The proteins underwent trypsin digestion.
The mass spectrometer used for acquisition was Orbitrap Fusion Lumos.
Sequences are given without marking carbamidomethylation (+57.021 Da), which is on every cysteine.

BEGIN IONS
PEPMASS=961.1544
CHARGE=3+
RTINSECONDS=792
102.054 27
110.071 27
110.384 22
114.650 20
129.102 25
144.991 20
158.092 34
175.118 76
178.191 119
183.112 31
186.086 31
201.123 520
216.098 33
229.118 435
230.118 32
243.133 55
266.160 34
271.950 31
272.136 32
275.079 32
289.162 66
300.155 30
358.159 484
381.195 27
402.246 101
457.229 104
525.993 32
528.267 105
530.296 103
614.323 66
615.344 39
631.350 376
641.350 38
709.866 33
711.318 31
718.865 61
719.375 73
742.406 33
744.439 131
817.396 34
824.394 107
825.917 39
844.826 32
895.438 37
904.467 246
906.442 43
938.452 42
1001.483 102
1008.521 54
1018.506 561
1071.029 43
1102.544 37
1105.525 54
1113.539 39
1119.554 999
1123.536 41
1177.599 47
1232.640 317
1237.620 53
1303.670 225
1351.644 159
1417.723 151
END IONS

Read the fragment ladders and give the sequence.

The 3+ precursor ion, m/z 961.1544, has neutral mass 2880.441 Da.

Here is the y series, read from the C-terminus and starting from water plus a proton (19.018):
y1 175.118: +156.100 = R
y2 289.162: +114.044 = N
y3 402.246: +113.084 = L/I
y4 530.296: +128.050 = Q
y5 631.350: +101.054 = T
y6 744.439: +113.089 = L/I
y7 904.467: +160.028 = C(+57.02)
y8 1018.506: +114.039 = N
y9 1119.554: +101.048 = T
y10 1232.640: +113.086 = L/I
y11 1303.670: +71.030 = A
y12 1417.723: +114.053 = N
Interval from the last y ion to the full peptide (MH+): 1463.73 = a stretch of undetermined residues

b ladder (N-terminus first), start = proton (1.007):
b2 229.118: +228.111 = a gap that fits D + L/I, or E + V, or M + P (order open)
b3 358.159: +129.041 = E
b4 457.229: +99.070 = V
b5 528.267: +71.038 = A
b6 641.350: +113.083 = L/I
b7 742.406: +101.056 = T
b(n) 1237.620: +495.214 = a stretch of undetermined residues
b(n) 1351.644: +114.024 = N

b 1351.644 plus y 1417.723 differs from the neutral mass plus two protons by 113.09 = L/I

From these steps alone: {228.111}EVALT{495.214}NLNALTNCLTQLNR. Each L may be isoleucine.

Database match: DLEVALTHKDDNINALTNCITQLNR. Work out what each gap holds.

The gap of 228.111 is DL, calculated 228.111.
The gap of 495.214 is HKDD, calculated 495.208.
Its calculated mass is 2880.440 Da, and the precursor gives 2880.441.

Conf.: firm, 99%
Labelled peaks: {"y1": 175.118, "y2": 289.162, "y3": 402.246, "y4": 530.296, "y5": 631.350, "y6": 744.439, "y7": 904.467, "y8": 1018.506, "y9": 1119.554, "y10": 1232.640, "y11": 1303.670, "y12": 1417.723, "y20^2": 1177.599, "b2": 229.118, "b3": 358.159, "b4": 457.229, "b5": 528.267, "b6": 641.350, "b7": 742.406, "b11": 1237.620, "b12": 1351.644, "y1-NH3": 158.092, "y2-NH3": 272.136, "y5-NH3": 614.323, "y8-NH3": 1001.483, "y9-NH3": 1102.544, "a2": 201.123, "NA internal": 186.086, "TN internal": 216.098, "LE internal": 243.133, "HK internal": 266.160, "NC internal": 275.079, "EVA internal": 300.155, "imm. E": 102.054, "imm. H": 110.071}